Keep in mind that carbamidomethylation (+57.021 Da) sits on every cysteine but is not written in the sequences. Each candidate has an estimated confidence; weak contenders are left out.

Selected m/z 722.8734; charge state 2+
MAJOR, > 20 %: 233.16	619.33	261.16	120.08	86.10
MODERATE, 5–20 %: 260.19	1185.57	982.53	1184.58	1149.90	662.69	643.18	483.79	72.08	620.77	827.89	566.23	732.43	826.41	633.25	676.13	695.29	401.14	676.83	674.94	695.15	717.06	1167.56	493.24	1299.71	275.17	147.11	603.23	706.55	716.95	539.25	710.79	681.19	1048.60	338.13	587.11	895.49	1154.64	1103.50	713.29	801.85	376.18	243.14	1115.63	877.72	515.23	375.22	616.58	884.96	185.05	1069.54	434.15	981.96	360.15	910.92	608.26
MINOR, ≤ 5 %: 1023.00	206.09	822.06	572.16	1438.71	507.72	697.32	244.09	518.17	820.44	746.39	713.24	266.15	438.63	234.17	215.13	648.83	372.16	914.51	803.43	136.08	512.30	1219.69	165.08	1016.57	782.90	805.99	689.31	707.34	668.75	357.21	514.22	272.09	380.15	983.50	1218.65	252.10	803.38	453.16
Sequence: FIDSSYLPFDIK
Probability correct: 0.99
Elemental formula: C70H101N13O20; Calculated mass: 1443.7286 Da; Explained intensity: 43%; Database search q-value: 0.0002; Source protein: Heat shock 70 kDa protein 17 (L484_017703, W9SM97); Residues: 108-119; Residues the ladder does not order: F1-I2, P8-F9
Assigned peaks: Imm-L/I = 86.10, Imm-F = 120.08, Imm-Y = 136.08, y1 = 147.11, a2 = 233.16, y2 = 260.19, b2 = 261.16, y3-H2O = 357.21, y3 = 375.22, b3 = 376.18, y5 = 619.33, b6-H2O = 695.29, y6 = 732.43, b7 = 826.41, y7 = 895.49, y8 = 982.53, y9 = 1069.54, y10-NH3 = 1167.56, y10 = 1184.58, b10 = 1185.57

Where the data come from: In terms of species, the sample is from Morus alba. Peptides were produced with trypsin as the protease. Spectra were acquired by CID fragmentation; the instrument was 6550 iFunnel Q-TOF LC/MS.